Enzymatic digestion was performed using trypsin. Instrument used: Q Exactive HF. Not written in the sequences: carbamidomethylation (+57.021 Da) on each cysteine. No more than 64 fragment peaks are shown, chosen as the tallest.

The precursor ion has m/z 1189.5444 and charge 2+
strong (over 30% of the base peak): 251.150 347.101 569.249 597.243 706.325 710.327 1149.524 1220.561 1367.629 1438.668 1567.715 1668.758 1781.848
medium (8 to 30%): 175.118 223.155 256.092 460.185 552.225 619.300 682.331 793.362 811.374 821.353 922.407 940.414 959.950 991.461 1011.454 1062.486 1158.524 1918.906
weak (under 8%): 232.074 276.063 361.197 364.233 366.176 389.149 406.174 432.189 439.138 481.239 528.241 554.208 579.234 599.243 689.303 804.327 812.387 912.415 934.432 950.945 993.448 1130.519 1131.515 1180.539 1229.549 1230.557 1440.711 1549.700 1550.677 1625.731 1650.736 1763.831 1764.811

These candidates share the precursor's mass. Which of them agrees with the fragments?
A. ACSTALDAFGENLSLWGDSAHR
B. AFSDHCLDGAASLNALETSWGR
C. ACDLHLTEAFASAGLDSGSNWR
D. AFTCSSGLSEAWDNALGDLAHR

It is C, ACDLHLTEAFASAGLDSGSNWR.

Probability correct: 99%
Assignments: 175.118 (y1), 361.197 (y2), 706.325 (y6), 821.353 (y7), 934.432 (y8), 991.461 (y9), 1062.486 (y10), 1149.524 (y11), 1220.561 (y12), 1367.629 (y13), 1438.668 (y14), 1567.715 (y15), 1668.758 (y16), 1781.848 (y17), 1918.906 (y18), 959.950 (y18(2+)), 232.074 (b2), 347.101 (b3), 460.185 (b4), 597.243 (b5), 710.327 (b6), 811.374 (b7), 940.414 (b8), 1011.454 (b9), 1158.524 (b10), 1229.549 (b11), 689.303 (y6-NH3), 804.327 (y7-NH3), 1131.515 (y11-H2O), 1549.700 (y15-H2O), 1550.677 (y15-NH3), 1650.736 (y16-H2O), 1763.831 (y17-H2O), 1764.811 (y17-NH3), 950.945 (y18-H2O(2+)), 579.234 (b5-H2O), 793.362 (b7-H2O), 922.407 (b8-H2O), 993.448 (b9-H2O), 432.189 (a4), 569.249 (a5), 682.331 (a6), 912.415 (a8), 1130.519 (a10), 1180.539 (precursor-H2O(2+)), 223.155 (int LH-CO), 251.150 (int LH), 276.063 (int CD), 364.233 (int LHL), 366.176 (int DLH), 389.149 (int CDL), 481.239 (int HLTE), 1230.557 (b11+i)